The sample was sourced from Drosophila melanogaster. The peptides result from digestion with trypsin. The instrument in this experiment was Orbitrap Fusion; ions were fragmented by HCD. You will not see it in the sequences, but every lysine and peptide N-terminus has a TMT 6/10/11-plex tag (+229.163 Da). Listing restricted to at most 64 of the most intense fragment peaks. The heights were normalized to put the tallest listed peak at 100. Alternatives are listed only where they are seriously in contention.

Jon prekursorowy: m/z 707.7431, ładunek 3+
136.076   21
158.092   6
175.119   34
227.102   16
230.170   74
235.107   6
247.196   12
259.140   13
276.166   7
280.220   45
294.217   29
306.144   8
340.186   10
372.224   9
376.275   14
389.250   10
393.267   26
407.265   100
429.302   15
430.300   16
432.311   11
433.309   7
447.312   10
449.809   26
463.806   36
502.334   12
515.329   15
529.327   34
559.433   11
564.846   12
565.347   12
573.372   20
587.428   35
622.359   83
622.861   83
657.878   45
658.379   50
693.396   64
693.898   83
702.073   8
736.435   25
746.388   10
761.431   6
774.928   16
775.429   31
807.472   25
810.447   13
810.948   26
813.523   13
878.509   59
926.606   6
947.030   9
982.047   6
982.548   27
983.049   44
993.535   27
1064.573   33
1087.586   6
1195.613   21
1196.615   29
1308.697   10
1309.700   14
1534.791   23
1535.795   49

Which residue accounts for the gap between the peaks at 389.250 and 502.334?
Subtraction gives 113.084, which matches the residue mass of leucine or isoleucine (L/I) (113.084).

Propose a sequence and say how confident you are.
KPEIMADAAYAILTR [99%]

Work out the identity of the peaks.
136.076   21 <imm Y>
158.092   6 <y1-17>
175.119   34 <y1>
227.102   16 <int(PE)>
230.170   74 <tag ion>
235.107   6 <int(AY)>
247.196   12 <?>
259.140   13 <y2-17>
276.166   7 <y2>
280.220   45 <?>
294.217   29 <b1(2+)>
306.144   8 <int(AAY)>
340.186   10 <int(PEI)>
372.224   9 <y3-17>
376.275   14 <?>
389.250   10 <y3>
393.267   26 <?>
407.265   100 <b3(2+)>
429.302   15 <?>
430.300   16 <?>
432.311   11 <?>
433.309   7 <?>
447.312   10 <?>
449.809   26 <?>
463.806   36 <b4(2+)>
502.334   12 <y4>
515.329   15 <?>
529.327   34 <b5(2+)>
559.433   11 <a1>
564.846   12 <b6(2+)>
565.347   12 <b6(2+) isotope>
573.372   20 <y5>
587.428   35 <b1>
622.359   83 <b7(2+)>
622.861   83 <b7(2+) isotope>
657.878   45 <b8(2+)>
658.379   50 <b8(2+) isotope>
693.396   64 <b9(2+)>
693.898   83 <b9(2+) isotope>
702.073   8 <precursor-17(3+)>
736.435   25 <y6>
746.388   10 <?>
761.431   6 <?>
774.928   16 <b10(2+)>
775.429   31 <?>
807.472   25 <y7>
810.447   13 <b11(2+)>
810.948   26 <?>
813.523   13 <b3>
878.509   59 <y8>
926.606   6 <b4>
947.030   9 <?>
982.047   6 <?>
982.548   27 <?>
983.049   44 <?>
993.535   27 <y9>
1064.573   33 <y10>
1087.586   6 <?>
1195.613   21 <y11>
1196.615   29 <y11 isotope>
1308.697   10 <y12>
1309.700   14 <y12 isotope>
1534.791   23 <y14>
1535.795   49 <?>

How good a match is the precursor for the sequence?
Taking 707.7429 as the calculated m/z, the error equals +0.2 ppm.

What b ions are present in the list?
b1, b3, b4, b5, b6, b7, b8, b9, b10 and b11.

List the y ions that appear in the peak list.
y1, y2, y3, y4, y5, y6, y7, y8, y9, y10, y11, y12 and y14.